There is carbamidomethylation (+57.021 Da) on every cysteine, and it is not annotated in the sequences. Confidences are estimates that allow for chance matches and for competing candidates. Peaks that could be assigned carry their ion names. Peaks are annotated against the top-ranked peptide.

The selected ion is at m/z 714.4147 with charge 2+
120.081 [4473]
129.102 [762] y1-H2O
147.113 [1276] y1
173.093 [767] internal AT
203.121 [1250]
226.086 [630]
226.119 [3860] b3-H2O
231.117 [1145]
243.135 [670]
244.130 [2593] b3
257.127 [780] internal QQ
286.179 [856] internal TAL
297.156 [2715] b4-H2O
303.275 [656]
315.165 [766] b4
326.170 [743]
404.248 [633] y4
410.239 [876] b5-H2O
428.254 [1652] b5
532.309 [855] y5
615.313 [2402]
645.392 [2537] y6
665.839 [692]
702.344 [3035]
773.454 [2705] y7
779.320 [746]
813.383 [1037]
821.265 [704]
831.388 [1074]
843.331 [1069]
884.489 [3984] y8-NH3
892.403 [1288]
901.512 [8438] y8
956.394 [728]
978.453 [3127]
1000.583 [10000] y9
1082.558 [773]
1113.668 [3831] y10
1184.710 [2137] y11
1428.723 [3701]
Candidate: AATALVQQLQSGLK
Certainty: confident, 99%
Molecular formula: C62H110N18O20; Monoisotopic mass: 1426.8144 Da; Bond coverage: 9 of 13

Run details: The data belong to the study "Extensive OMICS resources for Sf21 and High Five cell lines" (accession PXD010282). Species listed for the study: Spodoptera frugiperda and Trichoplusia ni. Sample details: strain: High Five; material: cells; extract: tryptic peptides, high pH reversed-phase prefractionated; method: MaxQuant Andromeda peak list, HCD FTMS. Proteins were subjected to digestion with trypsin. Processing: isotope clusters collapsed and converted to charge 1; other peaks left as measured.